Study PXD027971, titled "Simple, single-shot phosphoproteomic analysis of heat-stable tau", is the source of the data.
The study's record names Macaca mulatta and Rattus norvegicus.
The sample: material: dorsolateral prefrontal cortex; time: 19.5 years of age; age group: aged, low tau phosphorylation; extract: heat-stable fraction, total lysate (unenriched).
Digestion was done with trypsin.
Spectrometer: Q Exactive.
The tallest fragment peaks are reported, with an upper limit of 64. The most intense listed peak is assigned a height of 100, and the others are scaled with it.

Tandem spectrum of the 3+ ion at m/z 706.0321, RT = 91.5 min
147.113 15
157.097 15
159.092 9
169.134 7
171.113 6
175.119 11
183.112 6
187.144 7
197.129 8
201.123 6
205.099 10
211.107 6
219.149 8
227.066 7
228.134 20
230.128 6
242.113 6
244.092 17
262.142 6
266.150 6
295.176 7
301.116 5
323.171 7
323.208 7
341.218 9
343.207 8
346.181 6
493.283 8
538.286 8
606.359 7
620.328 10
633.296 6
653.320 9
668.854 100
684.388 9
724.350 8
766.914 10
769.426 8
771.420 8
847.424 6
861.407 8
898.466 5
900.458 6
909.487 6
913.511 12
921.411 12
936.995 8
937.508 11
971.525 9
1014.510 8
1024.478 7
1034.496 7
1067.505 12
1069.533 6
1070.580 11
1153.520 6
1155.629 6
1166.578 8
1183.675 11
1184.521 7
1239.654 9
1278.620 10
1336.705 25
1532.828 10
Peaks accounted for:
  175.12 y1
  227.07 b2-NH3
  242.11 internal GPS
  244.09 b2
  301.12 b3
  323.21 internal PPK
  343.21 y3
  620.33 y11^2
  668.85 y12^2
  684.39 y6
  766.91 y14^2
  771.42 y7
  900.46 y8
  937.00 y18^2
  1014.51 y9
  1239.65 y11
  1336.71 y12
  1532.83 y14
Best candidate: DQGPSVPVPPKNESPMIPAR, probability 99%
Theoretical neutral mass: 2115.0783 Da
Share of listed intensity explained: 41%
Bonds covered: 11 of 19
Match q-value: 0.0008
Residues whose order the peaks leave open: D1-Q2, P4-V6, P7-V8, P10-K11, P15-I17, P18-A19